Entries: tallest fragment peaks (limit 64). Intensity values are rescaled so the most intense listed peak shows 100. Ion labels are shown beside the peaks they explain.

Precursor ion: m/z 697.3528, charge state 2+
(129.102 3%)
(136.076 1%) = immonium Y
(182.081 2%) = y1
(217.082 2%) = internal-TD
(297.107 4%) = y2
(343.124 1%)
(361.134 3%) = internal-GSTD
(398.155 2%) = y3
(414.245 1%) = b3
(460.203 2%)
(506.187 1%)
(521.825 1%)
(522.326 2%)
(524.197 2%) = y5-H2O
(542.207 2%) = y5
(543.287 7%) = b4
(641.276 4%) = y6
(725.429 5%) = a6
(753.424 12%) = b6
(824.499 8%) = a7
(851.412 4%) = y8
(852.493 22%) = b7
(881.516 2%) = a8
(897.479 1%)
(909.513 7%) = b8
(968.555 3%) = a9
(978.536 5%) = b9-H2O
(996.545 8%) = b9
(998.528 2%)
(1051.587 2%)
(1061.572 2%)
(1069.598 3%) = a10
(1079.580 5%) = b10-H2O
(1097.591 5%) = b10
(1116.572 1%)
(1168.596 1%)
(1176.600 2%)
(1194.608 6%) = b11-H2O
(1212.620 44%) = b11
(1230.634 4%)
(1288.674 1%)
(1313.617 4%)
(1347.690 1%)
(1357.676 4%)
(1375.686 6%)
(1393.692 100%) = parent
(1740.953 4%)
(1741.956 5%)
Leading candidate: REKEPIVGSTDY
How sure: secure, 99%
Modifications: none
Mass error: +1.8 ppm
Share of listed intensity explained: 84%
Species: Homo sapiens

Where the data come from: The material is from Homo sapiens. Experimental condition: strain: C8166; material: T cell line cells; treatment: uninfected; extract: HLA class I-bound peptides (W6/32 immunoprecipitation). Was there a digestion step? No, the peptides were measured without protease treatment. Spectra from Orbitrap Fusion Lumos.